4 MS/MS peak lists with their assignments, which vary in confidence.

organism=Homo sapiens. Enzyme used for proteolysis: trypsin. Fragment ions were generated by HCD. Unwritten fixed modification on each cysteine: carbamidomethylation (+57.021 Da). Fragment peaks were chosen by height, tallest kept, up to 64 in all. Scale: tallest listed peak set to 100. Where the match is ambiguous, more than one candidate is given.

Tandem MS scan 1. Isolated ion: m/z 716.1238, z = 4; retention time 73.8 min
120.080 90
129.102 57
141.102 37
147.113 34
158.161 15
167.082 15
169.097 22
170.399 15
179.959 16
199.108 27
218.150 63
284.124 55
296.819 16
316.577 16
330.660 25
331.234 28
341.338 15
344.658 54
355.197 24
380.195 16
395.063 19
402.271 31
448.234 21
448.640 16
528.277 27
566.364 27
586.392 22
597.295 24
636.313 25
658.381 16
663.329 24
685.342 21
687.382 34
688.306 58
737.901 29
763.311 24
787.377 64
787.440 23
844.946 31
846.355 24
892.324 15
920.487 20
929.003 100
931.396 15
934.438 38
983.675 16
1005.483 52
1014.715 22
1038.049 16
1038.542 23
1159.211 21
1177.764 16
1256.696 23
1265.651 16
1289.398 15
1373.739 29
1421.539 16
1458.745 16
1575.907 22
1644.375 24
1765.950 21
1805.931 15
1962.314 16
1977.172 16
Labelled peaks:
- imm F, 120.080
- y1-H2O, 129.102
- b3-H2O^2+, 141.102
- y1, 147.113
- internal AP, 169.097
- b4-NH3^2+, 199.108
- y2, 218.150
- internal PAD, 284.124
- y3, 331.234
- b6^2+, 344.658
- y4, 402.271
- b5, 528.277
- y6, 586.392
- y13^2+, 687.382
- b6, 688.306
- y14^2+, 737.901
- b7, 787.377
- y15^2+, 787.440
- y16^2+, 844.946
- y18-NH3^2+, 920.487
- y18^2+, 929.003
- b8, 934.438
- b9, 1005.483
- y20^2+, 1038.049
- y20^2+ M+1, 1038.542
Top candidate: KLGN(deam)NCVFAPADVTSEKDVQTALALAK, probability 55%; alternatively KLGNN(deam)CVFAPADVTSEKDVQTALALAK, probability 45%
Precursor neutral mass: 2860.466 Da

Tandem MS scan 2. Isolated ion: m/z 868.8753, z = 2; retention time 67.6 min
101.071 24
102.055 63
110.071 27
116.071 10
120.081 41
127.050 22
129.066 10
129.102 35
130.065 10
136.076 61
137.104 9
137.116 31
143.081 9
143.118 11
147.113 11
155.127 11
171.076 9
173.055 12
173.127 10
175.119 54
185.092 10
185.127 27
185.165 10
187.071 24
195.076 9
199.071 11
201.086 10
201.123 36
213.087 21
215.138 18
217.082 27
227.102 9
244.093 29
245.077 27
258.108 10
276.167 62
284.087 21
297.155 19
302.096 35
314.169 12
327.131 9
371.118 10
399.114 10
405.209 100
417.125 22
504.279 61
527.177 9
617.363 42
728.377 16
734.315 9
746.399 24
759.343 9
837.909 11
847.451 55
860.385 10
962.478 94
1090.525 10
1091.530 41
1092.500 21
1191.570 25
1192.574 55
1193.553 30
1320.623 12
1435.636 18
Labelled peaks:
- imm Q, 101.071
- imm E, 102.055
- b2, 173.055
- y1, 175.119
- internal GE, 187.071
- internal DT-H2O, 199.071
- internal DT, 217.082
- internal DQ, 244.093
- internal ED, 245.077
- y2, 276.167
- b3-H2O, 284.087
- b3, 302.096
- b4-H2O, 399.114
- y3, 405.209
- b4, 417.125
- y4, 504.279
- b5-H2O, 527.177
- y5, 617.363
- y6, 746.399
- y7, 847.451
- y8, 962.478
- y9, 1091.530
- y10, 1192.574
- y11, 1320.623
- y12, 1435.636
Top candidate: DGEDQTQ(deam)DTELVETR, probability 98%
PTMs: deamidation on Q7; Molecular formula: C68H109N19O34; Backbone bonds with an ion: 13 of 14; Precursor neutral mass: 1735.736 Da; Order not fixed by the main ion series: D1-G2

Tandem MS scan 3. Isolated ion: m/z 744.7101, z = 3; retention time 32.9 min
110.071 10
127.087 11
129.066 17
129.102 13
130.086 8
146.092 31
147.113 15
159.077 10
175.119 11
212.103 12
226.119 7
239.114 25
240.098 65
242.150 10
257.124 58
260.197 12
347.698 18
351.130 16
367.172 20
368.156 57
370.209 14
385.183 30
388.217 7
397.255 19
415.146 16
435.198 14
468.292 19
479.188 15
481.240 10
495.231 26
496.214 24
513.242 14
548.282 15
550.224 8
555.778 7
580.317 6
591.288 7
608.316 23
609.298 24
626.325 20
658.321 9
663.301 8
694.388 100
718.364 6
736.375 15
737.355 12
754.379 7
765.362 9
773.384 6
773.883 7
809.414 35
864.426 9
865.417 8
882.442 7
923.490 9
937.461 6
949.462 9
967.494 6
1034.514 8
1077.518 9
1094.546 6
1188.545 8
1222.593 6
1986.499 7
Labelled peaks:
- imm H, 110.071
- y1-H2O, 129.102
- y1-NH3, 130.086
- y1, 147.113
- b2-H2O, 239.114
- b2-NH3, 240.098
- internal QL, 242.150
- b2, 257.124
- y2, 260.197
- y6^2+, 347.698
- b3-H2O, 367.172
- b3-NH3, 368.156
- internal QQL, 370.209
- b3, 385.183
- y3, 397.255
- internal PEAH, 435.198
- y4, 468.292
- b4-H2O, 495.231
- b4-NH3, 496.214
- b4, 513.242
- internal PEAHI, 548.282
- b5-H2O, 608.316
- b5-NH3, 609.298
- b5, 626.325
- y6, 694.388
- b6-H2O, 736.375
- b6-NH3, 737.355
- b6, 754.379
- y7, 809.414
- b7-H2O, 864.426
- b7-NH3, 865.417
- b7, 882.442
Top candidate: QQQQLQQQQQR(cit)DPEAHIK, probability 80%; alternatively QQQQLQQQQQ(deam)RDPEAHIK, probability 15%
Precursor neutral mass: 2231.108 Da

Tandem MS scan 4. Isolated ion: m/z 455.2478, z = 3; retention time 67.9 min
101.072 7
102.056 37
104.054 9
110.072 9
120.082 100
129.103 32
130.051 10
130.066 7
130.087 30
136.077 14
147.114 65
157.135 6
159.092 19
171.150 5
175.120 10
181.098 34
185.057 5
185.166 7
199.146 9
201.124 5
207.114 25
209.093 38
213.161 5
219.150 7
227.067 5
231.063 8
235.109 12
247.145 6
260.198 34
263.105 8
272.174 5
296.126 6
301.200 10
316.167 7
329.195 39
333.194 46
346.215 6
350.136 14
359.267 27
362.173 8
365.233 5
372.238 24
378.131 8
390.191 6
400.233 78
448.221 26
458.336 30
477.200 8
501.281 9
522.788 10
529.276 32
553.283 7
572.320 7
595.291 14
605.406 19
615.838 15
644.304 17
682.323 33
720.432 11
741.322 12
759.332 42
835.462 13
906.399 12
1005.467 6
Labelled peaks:
- imm E, 102.056
- imm F, 120.082
- y1-H2O, 129.103
- y1-NH3, 130.087
- y1, 147.114
- internal VV-CO, 171.150
- internal VL-CO, 185.166
- internal VV, 199.146
- internal VL, 213.161
- internal FV-CO, 219.150
- internal N(deam)D, 231.063
- internal DF-CO, 235.109
- internal FV, 247.145
- y2, 260.198
- internal DF, 263.105
- a3, 301.200
- b3, 329.195
- internal FVV, 346.215
- y3, 359.267
- internal DFV, 362.173
- a4, 372.238
- internal N(deam)DF, 378.131
- b4, 400.233
- y4, 458.336
- internal N(deam)DFV, 477.200
- a5, 501.281
- b5, 529.276
- y5, 605.406
- b6, 644.304
- y6, 720.432
- b7-H2O, 741.322
- b7, 759.332
- y7, 835.462
- b8, 906.399
- b9, 1005.467
Top candidate: RTAAEN(deam)DFVVLK, probability 99%
PTMs: deamidation on N6; Molecular formula: C60H98N16O20; Backbone bonds with an ion: 9 of 11; Precursor neutral mass: 1362.722 Da; Order not fixed by the main ion series: R1-A3